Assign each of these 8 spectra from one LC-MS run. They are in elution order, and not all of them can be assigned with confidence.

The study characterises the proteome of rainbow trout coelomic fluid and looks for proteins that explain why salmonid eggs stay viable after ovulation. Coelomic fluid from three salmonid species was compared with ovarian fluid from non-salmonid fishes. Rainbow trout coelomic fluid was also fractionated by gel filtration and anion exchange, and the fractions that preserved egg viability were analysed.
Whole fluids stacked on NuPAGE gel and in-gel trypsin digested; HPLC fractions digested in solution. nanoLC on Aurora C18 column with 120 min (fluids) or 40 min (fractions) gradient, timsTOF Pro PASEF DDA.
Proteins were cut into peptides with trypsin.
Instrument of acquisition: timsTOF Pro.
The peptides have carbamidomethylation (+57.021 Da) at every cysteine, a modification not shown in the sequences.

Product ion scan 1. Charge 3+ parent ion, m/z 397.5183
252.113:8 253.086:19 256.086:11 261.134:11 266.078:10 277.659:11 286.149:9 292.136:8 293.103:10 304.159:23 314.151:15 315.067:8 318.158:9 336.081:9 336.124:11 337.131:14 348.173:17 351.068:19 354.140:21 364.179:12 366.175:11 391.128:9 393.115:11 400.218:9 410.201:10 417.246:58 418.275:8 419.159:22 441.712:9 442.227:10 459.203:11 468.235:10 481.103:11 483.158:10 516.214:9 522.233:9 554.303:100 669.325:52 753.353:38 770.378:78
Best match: FGDTTDHIER
Confidence: near certain
Other possibilities: none close
Explained peaks: y4^2 = 277.659, y2-H2O = 286.149, y2 = 304.159, TDH internal = 354.140, DHI internal = 366.175, y3-NH3 = 400.218, y3 = 417.246, y9^2 = 522.233, y4 = 554.303, y5 = 669.325, y6-NH3 = 753.353, y6 = 770.378

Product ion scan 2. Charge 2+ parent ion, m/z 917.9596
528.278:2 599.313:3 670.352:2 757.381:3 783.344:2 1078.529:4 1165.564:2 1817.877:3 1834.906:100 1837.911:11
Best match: KAEQAAASPVVCYVADR
Confidence: very likely
Other possibilities: none close
Explained peaks: b5 = 528.278, b6 = 599.313, b7 = 670.352, b8 = 757.381, y6 = 783.344, y9 = 1078.529, y10 = 1165.564, precursor = 1834.906

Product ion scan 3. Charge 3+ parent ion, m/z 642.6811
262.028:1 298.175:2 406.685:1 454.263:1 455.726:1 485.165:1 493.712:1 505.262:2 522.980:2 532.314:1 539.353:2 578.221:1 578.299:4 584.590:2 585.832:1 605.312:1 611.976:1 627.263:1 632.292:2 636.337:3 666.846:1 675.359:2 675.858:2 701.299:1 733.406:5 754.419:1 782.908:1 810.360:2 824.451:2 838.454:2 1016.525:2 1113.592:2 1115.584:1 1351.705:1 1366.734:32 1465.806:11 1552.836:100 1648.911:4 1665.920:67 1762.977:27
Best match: YPISVPRPQCGGGLLGVR
Confidence: very likely
Other possibilities: none close
Explained peaks: PIS internal = 298.175, y13-NH3^2 = 675.359, y13-NH3^2 isotope = 675.858, y14^2 = 733.406, y16-H2O^2 = 824.451, y10 = 1016.525, y11 = 1113.592, y13 = 1366.734, y14 = 1465.806, y15 = 1552.836, y16 = 1665.920, y17 = 1762.977

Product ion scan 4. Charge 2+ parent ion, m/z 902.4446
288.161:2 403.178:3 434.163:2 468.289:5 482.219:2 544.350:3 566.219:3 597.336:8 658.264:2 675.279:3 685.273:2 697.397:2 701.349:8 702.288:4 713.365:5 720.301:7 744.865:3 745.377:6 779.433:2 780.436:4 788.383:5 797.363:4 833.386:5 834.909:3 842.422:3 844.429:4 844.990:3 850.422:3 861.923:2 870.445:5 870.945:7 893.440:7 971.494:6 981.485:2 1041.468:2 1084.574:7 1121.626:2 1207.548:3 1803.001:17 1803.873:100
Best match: DSLSTDTLQM(ox)VEAHIK
Confidence: very likely
Other possibilities: none close
Explained peaks: b4 = 403.178, y4 = 468.289, y5 = 597.336, y12^2 = 701.349, b7-H2O = 702.288, b7 = 720.301, y13^2 = 744.865, y7-CH4SO = 779.433, b8 = 833.386, precursor-CH4SO^2 = 870.445, precursor-CH4SO^2 isotope = 870.945, precursor-H2O^2 = 893.440, y8 = 971.494, y9 = 1084.574, y10-CH4SO = 1121.626, b11 = 1207.548, precursor = 1803.873

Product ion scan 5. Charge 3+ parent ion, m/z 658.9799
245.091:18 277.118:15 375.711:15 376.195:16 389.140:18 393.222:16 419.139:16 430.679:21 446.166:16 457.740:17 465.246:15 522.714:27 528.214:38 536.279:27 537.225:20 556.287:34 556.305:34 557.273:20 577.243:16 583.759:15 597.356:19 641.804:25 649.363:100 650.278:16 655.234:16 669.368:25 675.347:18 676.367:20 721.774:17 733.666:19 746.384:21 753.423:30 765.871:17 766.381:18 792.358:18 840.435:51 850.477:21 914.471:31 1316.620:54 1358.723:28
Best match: YFGSFGDVSTPAAIM(ox)GNPK
Confidence: toss-up
Other possibilities: none close
Explained peaks: y9^2 = 457.740, y6 = 675.347, y7 = 746.384, y8-CH4SO = 753.423, y9-CH4SO = 850.477, y9 = 914.471

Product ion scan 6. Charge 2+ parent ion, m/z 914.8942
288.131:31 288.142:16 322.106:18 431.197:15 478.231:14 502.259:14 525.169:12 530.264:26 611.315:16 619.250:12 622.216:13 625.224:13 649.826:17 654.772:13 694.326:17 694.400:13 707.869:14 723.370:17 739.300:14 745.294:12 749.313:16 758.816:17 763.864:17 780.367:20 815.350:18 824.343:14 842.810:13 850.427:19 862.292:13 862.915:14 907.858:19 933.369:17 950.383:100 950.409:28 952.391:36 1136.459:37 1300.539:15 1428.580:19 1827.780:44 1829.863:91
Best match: TWIEYWPTSDECNK
Confidence: very likely
Other possibilities: none close
Explained peaks: b2 = 288.131, b4 = 530.264, y8-NH3 = 933.369, y8 = 950.383, y9 = 1136.459, y11 = 1428.580

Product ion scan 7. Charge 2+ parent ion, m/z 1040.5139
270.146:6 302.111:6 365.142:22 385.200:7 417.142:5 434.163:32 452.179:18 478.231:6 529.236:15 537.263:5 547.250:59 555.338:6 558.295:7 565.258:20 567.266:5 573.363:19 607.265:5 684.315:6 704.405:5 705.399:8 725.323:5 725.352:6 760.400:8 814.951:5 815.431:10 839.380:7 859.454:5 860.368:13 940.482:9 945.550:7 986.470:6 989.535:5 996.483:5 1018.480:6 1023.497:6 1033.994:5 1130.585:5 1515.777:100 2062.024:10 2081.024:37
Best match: NSYSLPSEEQQIMAELLK
Confidence: very likely
Other possibilities: none close
Explained peaks: b3 = 365.142, b4-H2O = 434.163, b4 = 452.179, b5-H2O = 547.250, b5 = 565.258, y5 = 573.363, y6 = 704.405, b8-H2O = 860.368, y8 = 945.550, y13 = 1515.777

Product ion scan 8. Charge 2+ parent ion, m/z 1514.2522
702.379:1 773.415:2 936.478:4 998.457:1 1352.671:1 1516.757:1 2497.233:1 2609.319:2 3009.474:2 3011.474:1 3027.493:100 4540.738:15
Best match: FDGVLGLAYPSLAEELGTPVFDSIM(ox)NQK
Confidence: toss-up
Other possibilities: none close
Explained peaks: b7 = 702.379, b8 = 773.415, b9 = 936.478, y8 = 998.457, y24 = 2609.319, precursor = 3027.493